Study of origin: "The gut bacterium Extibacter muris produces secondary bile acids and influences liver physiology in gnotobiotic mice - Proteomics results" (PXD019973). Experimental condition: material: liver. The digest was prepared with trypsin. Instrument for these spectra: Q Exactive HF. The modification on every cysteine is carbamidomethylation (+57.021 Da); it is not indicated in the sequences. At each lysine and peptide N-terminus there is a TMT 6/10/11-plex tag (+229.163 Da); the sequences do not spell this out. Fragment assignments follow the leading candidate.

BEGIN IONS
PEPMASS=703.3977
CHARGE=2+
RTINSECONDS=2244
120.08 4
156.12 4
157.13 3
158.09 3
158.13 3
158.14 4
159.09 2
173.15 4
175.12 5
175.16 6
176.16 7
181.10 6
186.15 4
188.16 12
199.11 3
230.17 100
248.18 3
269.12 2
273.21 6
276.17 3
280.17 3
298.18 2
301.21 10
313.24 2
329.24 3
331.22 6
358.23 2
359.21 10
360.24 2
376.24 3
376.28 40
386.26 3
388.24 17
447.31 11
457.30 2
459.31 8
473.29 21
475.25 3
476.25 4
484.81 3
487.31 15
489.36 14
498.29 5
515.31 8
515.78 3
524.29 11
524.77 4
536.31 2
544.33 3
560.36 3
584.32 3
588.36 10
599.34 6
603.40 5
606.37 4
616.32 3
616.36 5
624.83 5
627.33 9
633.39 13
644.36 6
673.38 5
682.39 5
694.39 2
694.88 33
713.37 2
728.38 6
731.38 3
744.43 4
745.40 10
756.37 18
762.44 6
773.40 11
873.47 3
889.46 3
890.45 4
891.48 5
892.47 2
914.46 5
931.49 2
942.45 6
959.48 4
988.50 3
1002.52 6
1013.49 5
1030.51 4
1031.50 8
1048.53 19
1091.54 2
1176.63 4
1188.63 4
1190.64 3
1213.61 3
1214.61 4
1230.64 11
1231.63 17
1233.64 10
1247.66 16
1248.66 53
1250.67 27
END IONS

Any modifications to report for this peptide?
Modifications to report: none.

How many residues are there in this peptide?
The peptide has 7 residues.

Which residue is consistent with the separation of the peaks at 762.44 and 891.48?
The match is glutamate (E): gap 129.04, residue mass 129.04.

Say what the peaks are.
376.28 y1 +K, 447.31 y2 +A, 633.39 y3 +W, 762.44 y4 +E, 891.48 y5 +E, 524.29 y6 2+ +R, 359.21 b1 +E, 515.31 b2 +R, 644.36 b3 +E, 773.40 b4 +E, 959.48 b5 +W, 1030.51 b6 +A, 744.43 y4-H2O, 745.40 y4-NH3, 873.47 y5-H2O, 515.78 y6-NH3 2+, 498.29 b2-NH3, 627.33 b3-NH3, 756.37 b4-NH3, 942.45 b5-NH3, 1013.49 b6-NH3, 331.22 a1, 616.36 a3, 931.49 a5, 1002.52 a6, 694.39 p-H2O 2+, 694.88 p-NH3 2+, 159.09 immonium W, 230.17 tag ion

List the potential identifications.
EREEWAK
Posterior probability: 0.99